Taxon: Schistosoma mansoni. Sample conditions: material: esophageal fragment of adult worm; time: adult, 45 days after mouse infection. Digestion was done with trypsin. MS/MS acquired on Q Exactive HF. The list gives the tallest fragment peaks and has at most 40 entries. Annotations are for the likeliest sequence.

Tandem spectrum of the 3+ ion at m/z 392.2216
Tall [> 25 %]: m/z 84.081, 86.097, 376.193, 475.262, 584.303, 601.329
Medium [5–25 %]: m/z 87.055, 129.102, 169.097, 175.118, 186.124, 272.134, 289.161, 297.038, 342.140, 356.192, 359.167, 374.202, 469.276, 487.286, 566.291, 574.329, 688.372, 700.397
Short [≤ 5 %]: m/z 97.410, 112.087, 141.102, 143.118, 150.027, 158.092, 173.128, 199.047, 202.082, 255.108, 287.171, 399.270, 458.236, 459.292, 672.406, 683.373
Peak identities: 175.118 = y1 +R, 289.161 = y2 +N, 376.193 = y3 +S, 475.262 = y4 +V, 574.329 = y5 +V, 688.372 = y6 +N, 287.171 = b3 +KAS, 374.202 = b4 +S, 487.286 = b5 +L, 601.329 = b6 +N, 700.397 = b7 +V, 158.092 = y1-NH3, 272.134 = y2-NH3, 359.167 = y3-NH3, 458.236 = y4-NH3, 356.192 = b4-H2O, 469.276 = b5-H2O, 584.303 = b6-NH3, 683.373 = b7-NH3, 459.292 = a5, 672.406 = a7, 202.082 = SN internal, 84.081 = imm. K-NH3, 86.097 = imm. L/I, 87.055 = imm. N, 112.087 = imm. R-NH3
Interpretation: KASSLNVVSNR - near certain
PTMs: none | Chemical formula: C48H87N17O17 | Monoisotopic mass: 1173.6466 Da | Error: -3.1 ppm | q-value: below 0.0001 | Source protein: Erythrocyte membrane protein, putative (A0A5K4F7L8) | Location: 676-686 | Taxon: Schistosoma mansoni | Residues whose order the peaks leave open: K1-S3